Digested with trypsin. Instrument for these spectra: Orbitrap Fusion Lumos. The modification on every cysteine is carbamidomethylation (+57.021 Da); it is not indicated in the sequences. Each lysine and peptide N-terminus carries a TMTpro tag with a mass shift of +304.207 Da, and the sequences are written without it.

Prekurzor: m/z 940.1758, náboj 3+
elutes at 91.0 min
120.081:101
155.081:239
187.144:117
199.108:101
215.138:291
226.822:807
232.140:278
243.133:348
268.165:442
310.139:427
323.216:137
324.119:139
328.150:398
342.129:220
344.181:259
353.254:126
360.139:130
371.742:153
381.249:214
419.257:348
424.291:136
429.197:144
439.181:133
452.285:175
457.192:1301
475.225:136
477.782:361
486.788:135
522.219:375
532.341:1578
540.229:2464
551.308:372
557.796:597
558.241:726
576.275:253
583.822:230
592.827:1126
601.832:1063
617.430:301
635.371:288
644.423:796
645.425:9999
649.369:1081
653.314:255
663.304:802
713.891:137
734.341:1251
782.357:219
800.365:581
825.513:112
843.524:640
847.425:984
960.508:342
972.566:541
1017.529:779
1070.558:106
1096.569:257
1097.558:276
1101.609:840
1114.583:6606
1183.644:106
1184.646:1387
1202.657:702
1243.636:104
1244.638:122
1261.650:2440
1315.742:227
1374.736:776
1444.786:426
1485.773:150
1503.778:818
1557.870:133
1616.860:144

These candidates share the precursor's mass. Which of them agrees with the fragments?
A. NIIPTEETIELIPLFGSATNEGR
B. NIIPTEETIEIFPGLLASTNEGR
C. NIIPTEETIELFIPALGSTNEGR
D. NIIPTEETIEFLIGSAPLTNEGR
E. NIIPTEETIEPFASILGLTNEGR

Option B, NIIPTEETIEIFPGLLASTNEGR.

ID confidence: almost certain
Fragment assignments:
120.081: imm F
155.081: internal PG
187.144: internal TI-CO
199.108: internal PT
215.138: internal TI
232.140: y2
243.133: internal IE
268.165: internal PGL
310.139: internal PTE-H2O
328.150: internal PTE
342.129: internal TEE-H2O
344.181: internal ETI
360.139: internal TEE
381.249: internal PGLL
419.257: b1
452.285: internal PGLLA
457.192: internal PTEE
475.225: y4
532.341: b2
557.796: y11++
558.241: internal PTEET
576.275: y5
617.430: a3
645.425: b3
663.304: y6
734.341: y7
825.513: b5-H2O
843.524: b5
847.425: y8
960.508: y9
972.566: b6
1017.529: y10
1096.569: y11-H2O
1097.558: y11-NH3
1101.609: b7
1114.583: y11
1184.646: b8-H2O
1202.657: b8
1243.636: y12-H2O
1244.638: y12-H2O isotope
1261.650: y12
1315.742: b9
1374.736: y13
1444.786: b10
1485.773: y14-H2O
1503.778: y14
1557.870: b11
1616.860: y15